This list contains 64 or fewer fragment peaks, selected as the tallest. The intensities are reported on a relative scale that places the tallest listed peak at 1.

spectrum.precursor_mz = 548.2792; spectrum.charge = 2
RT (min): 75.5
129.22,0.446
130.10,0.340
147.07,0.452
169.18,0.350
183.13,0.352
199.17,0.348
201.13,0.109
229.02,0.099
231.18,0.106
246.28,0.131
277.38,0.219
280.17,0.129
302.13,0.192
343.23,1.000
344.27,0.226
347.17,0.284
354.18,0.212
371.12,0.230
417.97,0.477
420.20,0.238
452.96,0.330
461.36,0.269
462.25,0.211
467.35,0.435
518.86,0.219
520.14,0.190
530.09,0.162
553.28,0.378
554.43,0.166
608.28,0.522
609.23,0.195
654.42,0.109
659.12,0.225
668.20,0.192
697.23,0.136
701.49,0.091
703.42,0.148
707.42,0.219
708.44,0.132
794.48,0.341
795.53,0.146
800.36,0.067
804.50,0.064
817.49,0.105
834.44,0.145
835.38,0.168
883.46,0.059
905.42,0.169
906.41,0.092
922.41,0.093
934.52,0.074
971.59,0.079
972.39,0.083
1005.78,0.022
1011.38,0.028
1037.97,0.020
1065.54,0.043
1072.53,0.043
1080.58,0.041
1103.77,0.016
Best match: [+42.0106]-MQSVFNTVK
Chance of being right: 99%
Other candidates: nothing close
Modifications: acetylation on the N-terminus | Molecular formula: C48H78N12O15S | Precursor mass error: +0.7 ppm | Intensity explained: 31% | Bond coverage: 8 of 8 | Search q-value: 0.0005 | Measured neutral mass: 1094.544 Da | Residues whose order the peaks leave open: none
Annotation: 147.07 y1, 231.18 y4++, 246.28 y2, 302.13 b2, 347.17 y3, 354.18 y6++, 371.12 b3-H2O, 461.36 y4, 608.28 y5, 609.23 y5 M+1, 707.42 y6, 708.44 y6 M+1, 794.48 y7, 795.53 y7 M+1, 905.42 y8-NH3, 906.41 y8-NH3 M+1, 922.41 y8

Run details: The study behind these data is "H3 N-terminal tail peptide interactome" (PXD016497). The origin of the sample is Xenopus laevis. Sample conditions: material: egg extract; extract: biotinylated H3.3 N-terminal tail peptide pull-down, streptavidin beads. For digestion, trypsin was used. How were the spectra acquired? On Orbitrap Fusion, using HCD. Fragment m/z values are accurate only to about 0.5.